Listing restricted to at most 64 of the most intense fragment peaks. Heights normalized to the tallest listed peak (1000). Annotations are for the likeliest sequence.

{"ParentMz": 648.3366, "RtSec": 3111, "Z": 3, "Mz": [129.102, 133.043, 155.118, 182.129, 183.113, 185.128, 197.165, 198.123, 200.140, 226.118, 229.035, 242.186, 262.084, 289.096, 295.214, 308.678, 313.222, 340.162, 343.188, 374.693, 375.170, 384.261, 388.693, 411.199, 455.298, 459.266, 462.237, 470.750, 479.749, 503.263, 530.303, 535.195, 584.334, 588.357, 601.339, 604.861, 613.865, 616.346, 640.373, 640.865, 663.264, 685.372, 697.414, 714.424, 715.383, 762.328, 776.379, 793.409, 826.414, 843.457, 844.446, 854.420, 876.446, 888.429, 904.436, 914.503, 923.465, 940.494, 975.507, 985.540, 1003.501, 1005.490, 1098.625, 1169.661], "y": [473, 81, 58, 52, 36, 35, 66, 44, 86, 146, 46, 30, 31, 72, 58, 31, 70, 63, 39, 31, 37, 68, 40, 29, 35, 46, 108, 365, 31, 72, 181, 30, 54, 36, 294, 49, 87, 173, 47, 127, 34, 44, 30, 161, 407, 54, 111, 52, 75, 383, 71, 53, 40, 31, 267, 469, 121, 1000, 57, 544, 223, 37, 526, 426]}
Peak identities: 133.04 immonium C(cam); 198.12 PQ-CO internal; 226.12 PQ internal; 242.19 b2; 262.08 TC[+57.0215] internal; 289.10 C[+57.0215]Q internal; 308.68 b5^2; 340.16 PQN internal; 375.17 ITC[+57.0215] internal; 388.69 b6^2; 411.20 PQNA internal; 459.27 y4; 462.24 y9-NH3^2; 470.75 y9^2; 503.26 b4; 530.30 y5; 535.20 TC[+57.0215]LC[+57.0215] internal; 588.36 a5; 601.34 y6; 616.35 b5; 715.38 y7; 776.38 b6; 826.41 y8-NH3; 876.45 a7; 904.44 b7; 923.47 y9-NH3; 940.49 y9; 975.51 a8; 1003.50 b8
Candidate sequences:
- KITC[+57.0215]LC[+57.0215]QVPQNAANRGL [very strong]
Modified residues: carbamidomethylation on C4 and carbamidomethylation on C6 | Mass error: +0.1 ppm | Residues the ladder does not order: K1-I2, T3-C4, P9-Q10, N14-L17

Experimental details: Sampled organism(s): Homo sapiens. Recorded for this sample: material: frontal cortex; clinical group: Alzheimer's disease. Proteins were cut into peptides with Lys-N. Which instrument and fragmentation? Orbitrap Eclipse and HCD.